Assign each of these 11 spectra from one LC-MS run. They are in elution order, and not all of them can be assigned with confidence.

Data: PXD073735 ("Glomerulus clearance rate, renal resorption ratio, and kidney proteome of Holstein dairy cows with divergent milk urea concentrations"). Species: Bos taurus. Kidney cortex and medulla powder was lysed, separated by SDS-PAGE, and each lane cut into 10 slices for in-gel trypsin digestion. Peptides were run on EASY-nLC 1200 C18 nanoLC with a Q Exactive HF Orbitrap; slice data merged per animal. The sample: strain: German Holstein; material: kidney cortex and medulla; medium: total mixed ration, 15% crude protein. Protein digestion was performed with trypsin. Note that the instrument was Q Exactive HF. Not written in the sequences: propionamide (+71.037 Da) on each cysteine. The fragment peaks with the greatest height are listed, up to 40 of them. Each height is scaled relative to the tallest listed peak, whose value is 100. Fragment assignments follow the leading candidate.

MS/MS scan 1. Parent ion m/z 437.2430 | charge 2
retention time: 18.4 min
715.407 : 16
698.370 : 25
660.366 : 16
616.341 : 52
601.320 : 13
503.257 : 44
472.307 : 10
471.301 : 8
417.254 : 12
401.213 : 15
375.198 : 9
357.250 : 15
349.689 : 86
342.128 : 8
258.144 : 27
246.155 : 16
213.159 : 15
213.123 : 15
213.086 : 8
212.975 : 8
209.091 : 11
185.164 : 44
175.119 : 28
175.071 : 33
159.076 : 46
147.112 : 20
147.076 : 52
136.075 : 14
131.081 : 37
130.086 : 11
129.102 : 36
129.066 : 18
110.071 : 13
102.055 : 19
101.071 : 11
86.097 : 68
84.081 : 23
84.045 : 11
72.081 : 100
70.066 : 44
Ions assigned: 175.119 y1 +R, 246.155 y2 +A, 375.198 y3 +E, 503.257 y4 +Q, 616.341 y5 +L, 715.407 y6 +V, 159.076 b2 +SA, 258.144 b3 +V, 131.081 a2, 185.164 int. VL-28, 213.159 int. VL, 72.081 immonium V, 84.045 immonium E-18, 86.097 immonium L/I, 101.071 immonium Q, 102.055 immonium E
Match: SAVLQEAR (strong)
Mods: none | Cleavages seen: 6 of 7 | Neutral mass: 872.471 Da

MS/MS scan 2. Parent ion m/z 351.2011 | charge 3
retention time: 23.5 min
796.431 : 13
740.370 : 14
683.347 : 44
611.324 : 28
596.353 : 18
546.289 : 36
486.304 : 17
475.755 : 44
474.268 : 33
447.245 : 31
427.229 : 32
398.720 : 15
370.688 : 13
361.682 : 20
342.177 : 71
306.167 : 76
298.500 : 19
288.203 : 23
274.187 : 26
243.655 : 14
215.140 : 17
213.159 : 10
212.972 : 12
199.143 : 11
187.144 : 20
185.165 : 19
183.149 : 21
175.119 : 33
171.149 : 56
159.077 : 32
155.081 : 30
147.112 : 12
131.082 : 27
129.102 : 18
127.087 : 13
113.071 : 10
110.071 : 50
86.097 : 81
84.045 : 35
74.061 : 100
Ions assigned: 175.119 y1 +R, 274.187 y2 +V, 474.268 y4 +AE, 611.324 y5 +H, 306.167 y5(2+), 740.370 y6 +E, 370.688 y6(2+), 427.229 y7(2+) +L, 199.143 b2 +VV, 361.682 y6-18(2+), 171.149 a2, 84.045 immonium E-18, 86.097 immonium L/I, 110.071 immonium H
Match: VVLEHAEVR (very strong)
Mods: none | Cleavages seen: 6 of 8 | Neutral mass: 1050.581 Da

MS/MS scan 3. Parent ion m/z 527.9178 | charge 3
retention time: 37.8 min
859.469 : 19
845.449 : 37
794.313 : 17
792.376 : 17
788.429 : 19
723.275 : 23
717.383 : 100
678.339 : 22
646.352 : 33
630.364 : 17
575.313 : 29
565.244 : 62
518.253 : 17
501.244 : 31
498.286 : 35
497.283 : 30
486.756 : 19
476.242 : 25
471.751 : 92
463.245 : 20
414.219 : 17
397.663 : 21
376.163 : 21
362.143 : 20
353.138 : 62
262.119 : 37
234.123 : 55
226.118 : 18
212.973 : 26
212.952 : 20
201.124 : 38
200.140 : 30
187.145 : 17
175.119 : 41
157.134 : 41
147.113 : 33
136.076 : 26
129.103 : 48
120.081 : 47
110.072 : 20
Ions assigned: 175.119 y1 +R, 476.242 y4 +ETA, 575.313 y5 +V, 646.352 y6 +A, 717.383 y7 +A, 788.429 y8 +A, 859.469 y9 +A, 723.275 b7, 794.313 b8 +A
Match: CSGVASM[+15.9949]AAAAVETAR (strong)
Mods: oxidation on M7 | Cleavages seen: 7 of 15 | Neutral mass: 1580.732 Da

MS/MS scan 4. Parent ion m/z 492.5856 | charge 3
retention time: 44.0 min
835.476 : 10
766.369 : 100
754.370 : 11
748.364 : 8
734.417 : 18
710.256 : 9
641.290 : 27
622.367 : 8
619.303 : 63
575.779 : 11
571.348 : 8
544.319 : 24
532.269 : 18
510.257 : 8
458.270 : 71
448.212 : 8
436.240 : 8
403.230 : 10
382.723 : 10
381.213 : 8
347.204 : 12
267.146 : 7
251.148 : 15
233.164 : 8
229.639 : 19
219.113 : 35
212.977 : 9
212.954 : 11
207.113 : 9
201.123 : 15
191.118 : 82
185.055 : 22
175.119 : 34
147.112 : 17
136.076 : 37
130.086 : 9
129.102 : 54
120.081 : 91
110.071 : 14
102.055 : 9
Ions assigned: no assignments
Match: no peptide assigned
Neutral mass: 1474.735 Da

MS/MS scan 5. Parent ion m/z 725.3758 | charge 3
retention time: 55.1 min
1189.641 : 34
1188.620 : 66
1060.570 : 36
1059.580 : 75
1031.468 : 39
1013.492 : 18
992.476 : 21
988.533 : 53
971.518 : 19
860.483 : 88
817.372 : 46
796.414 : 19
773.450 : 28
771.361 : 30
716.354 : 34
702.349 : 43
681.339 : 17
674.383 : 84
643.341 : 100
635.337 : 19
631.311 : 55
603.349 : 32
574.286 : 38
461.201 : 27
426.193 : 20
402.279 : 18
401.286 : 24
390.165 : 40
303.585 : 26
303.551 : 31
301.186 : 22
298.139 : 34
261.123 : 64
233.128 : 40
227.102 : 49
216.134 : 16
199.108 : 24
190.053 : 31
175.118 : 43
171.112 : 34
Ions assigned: no assignments
Match: unidentified
Neutral mass: 2173.106 Da

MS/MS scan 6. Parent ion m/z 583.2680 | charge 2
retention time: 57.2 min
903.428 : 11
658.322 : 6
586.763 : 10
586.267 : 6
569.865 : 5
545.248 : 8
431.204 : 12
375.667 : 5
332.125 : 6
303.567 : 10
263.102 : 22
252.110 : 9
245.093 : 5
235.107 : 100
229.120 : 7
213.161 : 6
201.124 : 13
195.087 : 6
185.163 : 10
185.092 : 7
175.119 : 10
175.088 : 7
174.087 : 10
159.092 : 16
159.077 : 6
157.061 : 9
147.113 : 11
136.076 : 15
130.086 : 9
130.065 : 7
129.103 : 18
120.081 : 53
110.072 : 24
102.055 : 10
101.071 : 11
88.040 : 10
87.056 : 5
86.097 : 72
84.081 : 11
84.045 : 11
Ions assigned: no assignments
Match: unknown
Neutral mass: 1164.521 Da

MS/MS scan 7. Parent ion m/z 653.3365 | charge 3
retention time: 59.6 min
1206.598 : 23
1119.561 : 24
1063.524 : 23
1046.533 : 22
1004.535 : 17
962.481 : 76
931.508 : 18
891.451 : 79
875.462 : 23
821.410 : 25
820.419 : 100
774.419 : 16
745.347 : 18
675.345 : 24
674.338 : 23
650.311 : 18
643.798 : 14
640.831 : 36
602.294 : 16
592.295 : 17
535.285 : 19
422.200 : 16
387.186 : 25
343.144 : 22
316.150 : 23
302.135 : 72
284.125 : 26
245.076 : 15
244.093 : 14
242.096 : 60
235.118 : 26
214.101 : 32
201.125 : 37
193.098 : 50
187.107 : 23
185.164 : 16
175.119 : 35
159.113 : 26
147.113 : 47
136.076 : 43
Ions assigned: no assignments
Match: unknown
Neutral mass: 1956.988 Da

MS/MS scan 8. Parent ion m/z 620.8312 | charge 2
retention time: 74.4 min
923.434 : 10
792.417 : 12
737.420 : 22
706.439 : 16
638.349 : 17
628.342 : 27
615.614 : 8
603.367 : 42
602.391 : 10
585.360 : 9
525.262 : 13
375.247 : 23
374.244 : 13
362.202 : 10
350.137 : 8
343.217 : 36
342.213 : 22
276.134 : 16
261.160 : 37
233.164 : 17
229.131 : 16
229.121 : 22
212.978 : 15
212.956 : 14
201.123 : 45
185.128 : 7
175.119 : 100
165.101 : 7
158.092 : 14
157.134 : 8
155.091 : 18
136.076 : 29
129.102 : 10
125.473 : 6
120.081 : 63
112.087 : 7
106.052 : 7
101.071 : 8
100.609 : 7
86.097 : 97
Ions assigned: no assignments
Match: no peptide assigned
Neutral mass: 1239.648 Da

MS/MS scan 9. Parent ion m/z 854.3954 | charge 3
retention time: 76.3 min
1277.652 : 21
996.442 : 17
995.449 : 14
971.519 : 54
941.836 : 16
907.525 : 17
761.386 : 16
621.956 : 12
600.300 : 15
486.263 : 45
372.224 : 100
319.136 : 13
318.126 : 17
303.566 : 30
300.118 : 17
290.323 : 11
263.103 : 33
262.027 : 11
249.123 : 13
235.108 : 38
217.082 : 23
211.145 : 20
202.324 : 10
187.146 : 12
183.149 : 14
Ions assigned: 372.224 y4, 761.386 y7 +M[+15.9949]EI, 971.519 y9 +PI, 486.263 y9(2+), 263.103 b2 +DF, 995.449 b8, 907.525 y9-64, 235.108 a2, 183.149 int. PI-28, 211.145 int. PI, 217.082 int. SE, 249.123 int. FT
Match: DFFTEQNLSYSEEPIM[+15.9949]EIPGAK (weak)
Neutral mass: 2560.164 Da

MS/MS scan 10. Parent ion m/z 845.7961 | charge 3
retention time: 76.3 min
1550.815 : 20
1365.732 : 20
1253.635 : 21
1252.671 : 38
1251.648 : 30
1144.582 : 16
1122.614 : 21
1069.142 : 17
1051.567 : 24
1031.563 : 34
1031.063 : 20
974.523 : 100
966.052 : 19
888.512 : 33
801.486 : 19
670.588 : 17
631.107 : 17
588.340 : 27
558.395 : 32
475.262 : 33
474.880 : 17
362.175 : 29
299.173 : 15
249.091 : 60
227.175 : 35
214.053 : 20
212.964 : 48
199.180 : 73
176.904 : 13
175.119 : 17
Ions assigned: no assignments
Match: no confident match
Neutral mass: 2534.366 Da

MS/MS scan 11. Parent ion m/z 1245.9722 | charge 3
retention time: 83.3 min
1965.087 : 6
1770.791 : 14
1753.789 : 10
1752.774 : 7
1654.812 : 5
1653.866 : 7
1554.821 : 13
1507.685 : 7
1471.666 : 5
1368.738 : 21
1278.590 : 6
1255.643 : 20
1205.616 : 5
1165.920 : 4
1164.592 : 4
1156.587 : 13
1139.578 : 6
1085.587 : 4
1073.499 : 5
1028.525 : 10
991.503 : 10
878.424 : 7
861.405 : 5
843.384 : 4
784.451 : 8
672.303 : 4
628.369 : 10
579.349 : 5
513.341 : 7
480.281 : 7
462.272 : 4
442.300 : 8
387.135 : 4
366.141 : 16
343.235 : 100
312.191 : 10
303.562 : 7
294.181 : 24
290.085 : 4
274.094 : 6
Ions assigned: no assignments
Match: unknown
Neutral mass: 3734.895 Da